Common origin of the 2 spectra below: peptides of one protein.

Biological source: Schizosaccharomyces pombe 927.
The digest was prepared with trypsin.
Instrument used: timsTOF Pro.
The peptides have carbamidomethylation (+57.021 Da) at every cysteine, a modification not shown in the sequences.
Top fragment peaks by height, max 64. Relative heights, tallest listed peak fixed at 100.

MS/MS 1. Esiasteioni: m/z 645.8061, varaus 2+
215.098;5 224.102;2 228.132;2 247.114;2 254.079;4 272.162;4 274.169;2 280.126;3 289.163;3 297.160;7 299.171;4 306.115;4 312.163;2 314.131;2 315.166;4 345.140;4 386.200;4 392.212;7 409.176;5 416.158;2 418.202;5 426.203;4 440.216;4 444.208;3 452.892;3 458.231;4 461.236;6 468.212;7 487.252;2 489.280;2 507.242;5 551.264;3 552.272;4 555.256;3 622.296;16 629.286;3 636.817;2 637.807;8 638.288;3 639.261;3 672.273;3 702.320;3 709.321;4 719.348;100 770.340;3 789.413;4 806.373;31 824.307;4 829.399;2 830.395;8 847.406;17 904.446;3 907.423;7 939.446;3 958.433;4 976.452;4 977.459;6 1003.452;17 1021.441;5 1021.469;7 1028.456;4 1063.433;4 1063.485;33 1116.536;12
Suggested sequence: NLSEQPGFENR
Confidence: very high
Fragment matches:
y6	719.348
y9	1063.485
y7	847.406
y5	622.296
b3-H2O	297.160
y3	418.202
internal SEQ	345.140
y8-H2O	958.433
b3	315.166
b4-H2O	426.203
b7-NH3	709.321
y8	976.452
y6-NH3	702.320
b4	444.208
y2	289.163
b2	228.132
y7-H2O	829.399

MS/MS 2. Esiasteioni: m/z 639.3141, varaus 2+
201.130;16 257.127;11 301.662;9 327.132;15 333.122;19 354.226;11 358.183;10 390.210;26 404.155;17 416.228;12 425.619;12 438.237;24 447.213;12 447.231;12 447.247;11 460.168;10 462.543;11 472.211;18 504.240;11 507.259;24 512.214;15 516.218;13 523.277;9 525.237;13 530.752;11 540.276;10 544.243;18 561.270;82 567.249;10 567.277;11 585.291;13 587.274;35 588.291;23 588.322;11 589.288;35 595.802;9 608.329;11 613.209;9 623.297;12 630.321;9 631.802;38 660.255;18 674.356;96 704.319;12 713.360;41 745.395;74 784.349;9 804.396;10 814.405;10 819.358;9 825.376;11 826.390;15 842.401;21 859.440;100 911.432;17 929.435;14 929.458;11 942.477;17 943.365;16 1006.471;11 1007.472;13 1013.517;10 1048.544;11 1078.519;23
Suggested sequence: SIAM(+15.99)NALNGQSR
Confidence: very high
Fragment matches:
y8	859.440
y6	674.356
y5	561.270
y7	745.395
y3	390.210
y8-NH3	842.401
internal AM(+15.99)N	333.122
y5-NH3	544.243
y9-CH4SO	942.477
b5-NH3	516.218
y9 iso1	1007.472
y4	447.231
y10-NH3(2+)	530.752
y9	1006.471
b6-CH4SO	540.276
y10-CH4SO	1013.517
precursor-H2O(2+)	630.321
y11(2+)	595.802

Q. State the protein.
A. Uncharacterized protein C12B10.02c (SPAC12B10.02c, Q10436).

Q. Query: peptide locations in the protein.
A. SIAMNALNGQSR (24-35), NLSEQPGFENR (224-234).

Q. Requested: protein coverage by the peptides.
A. 23 of 235 residues, which is 10%.